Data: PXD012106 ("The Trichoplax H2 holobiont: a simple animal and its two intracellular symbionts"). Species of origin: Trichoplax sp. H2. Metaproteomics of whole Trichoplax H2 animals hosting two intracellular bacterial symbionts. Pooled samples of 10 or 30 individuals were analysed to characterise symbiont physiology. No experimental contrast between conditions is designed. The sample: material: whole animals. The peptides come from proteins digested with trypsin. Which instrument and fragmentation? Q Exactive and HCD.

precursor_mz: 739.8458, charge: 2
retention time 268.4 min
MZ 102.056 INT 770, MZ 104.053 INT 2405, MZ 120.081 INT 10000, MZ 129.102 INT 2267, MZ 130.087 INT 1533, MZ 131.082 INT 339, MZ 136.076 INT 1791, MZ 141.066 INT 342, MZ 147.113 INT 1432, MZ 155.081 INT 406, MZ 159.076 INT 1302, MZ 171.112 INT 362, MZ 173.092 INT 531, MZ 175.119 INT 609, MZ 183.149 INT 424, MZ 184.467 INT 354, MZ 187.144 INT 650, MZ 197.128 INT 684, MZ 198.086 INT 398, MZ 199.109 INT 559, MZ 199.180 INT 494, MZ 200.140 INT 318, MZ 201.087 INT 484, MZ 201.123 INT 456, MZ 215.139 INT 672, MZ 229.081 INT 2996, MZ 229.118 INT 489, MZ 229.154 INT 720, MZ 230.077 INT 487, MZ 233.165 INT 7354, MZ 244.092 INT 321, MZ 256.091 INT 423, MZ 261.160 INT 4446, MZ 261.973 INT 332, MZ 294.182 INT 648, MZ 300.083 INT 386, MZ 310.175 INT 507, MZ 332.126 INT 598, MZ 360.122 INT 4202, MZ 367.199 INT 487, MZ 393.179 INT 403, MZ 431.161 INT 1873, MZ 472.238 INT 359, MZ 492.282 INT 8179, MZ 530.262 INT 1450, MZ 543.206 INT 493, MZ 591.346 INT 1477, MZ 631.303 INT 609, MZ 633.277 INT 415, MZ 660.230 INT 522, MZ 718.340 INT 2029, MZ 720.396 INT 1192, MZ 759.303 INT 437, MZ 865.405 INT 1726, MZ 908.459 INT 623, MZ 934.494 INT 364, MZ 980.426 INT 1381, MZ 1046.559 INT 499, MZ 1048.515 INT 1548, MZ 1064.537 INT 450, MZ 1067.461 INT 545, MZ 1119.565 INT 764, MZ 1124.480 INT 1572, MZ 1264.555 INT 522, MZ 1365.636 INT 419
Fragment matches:
y1+ 147.113
y2+ 294.182
y4+ 492.282
y5+ 591.346
y6+ 720.396
y8+ 934.494
y9+ 1048.515
y10+ 1119.565
b2+ 229.081
b3+ 360.122
b4+ 431.161
b6+ 660.230
b7+ 759.303
y1-H2O+ 129.102
y1-NH3+ 130.087
a2+ 201.087
a3+ 332.126
internal PT-CO 171.112
internal VP 197.128
internal PT 199.109
internal VE-CO 201.123
internal VE 229.118
internal ND 230.077
Imm-E 102.056
Imm-M 104.053
Imm-F 120.081
Candidate: [Acetyl]-GEMANDVEVPTFK (confidence 99%)
Chemical formula: C64H99N15O23S
Theoretical neutral mass: 1477.6759 Da
Source protein: SCP2 domain-containing protein (TRIADDRAFT_59382, B3S4X5)
Residues whose order the peaks leave open: G1-E2, P10-T11